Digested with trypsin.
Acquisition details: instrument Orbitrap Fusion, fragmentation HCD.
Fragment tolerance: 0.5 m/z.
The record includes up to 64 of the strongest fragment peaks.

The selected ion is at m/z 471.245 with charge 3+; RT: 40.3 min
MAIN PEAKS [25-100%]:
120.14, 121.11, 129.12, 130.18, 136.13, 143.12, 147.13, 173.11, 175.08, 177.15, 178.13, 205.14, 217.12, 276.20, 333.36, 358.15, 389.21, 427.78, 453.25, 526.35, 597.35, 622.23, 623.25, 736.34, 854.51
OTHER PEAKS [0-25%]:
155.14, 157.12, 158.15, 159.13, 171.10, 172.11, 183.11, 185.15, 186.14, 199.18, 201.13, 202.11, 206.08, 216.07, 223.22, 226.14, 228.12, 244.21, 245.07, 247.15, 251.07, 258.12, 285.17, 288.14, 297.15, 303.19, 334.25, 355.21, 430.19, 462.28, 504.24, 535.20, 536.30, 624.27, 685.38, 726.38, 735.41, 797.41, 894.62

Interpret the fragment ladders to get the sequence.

The neutral mass of the precursor (m/z 471.245, 3+) is 1410.713 Da.

y ions: C-terminus first, starting mass water plus a proton (19.018):
y1 175.08: +156.06 = R
y2 276.20: +101.12 = T
y3 389.21: +113.01 = L/I
y4 526.35: +137.14 = H
y5 597.35: +71.00 = A
y6 726.38: +129.03 = E
y7 797.41: +71.03 = A
y8 854.51: +57.10 = G
Intact peptide (MH+) less the final y ion: 557.21 = an unread stretch

b series, read from the N-terminus, starting from a proton (1.007):
b2 143.12: +142.11 = perhaps A + A
b3 244.21: +101.09 = T
b4 358.15: +113.94 = N

Given the precursor mass, the b ion at 358.15 and the y ion at 854.51 break bonds that are 200.07 apart: tentatively A + E, or L/I + S, or T + V, order unknown

Reading, N- to C-terminus: <gap 142.11>TN<gap 200.07>GAEAHLTR (unresolved stretches are given as masses). L = Leu or Ile.

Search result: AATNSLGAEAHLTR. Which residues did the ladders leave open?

AA accounts for the 142.11 gap (calc. 142.074).
SL accounts for the 200.07 gap (calc. 200.116).
Whole peptide: calculated 1410.722 Da, measured 1410.713.

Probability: 99%
What each peak is:
  143.12 b2
  157.12 y1-H2O
  175.08 y1
  216.07 a3
  226.14 b3-H2O
  244.21 b3
  276.20 y2
  358.15 b4
  389.21 y3
  427.78 y8++
  526.35 y4
  597.35 y5
  726.38 y6
  797.41 y7
  854.51 y8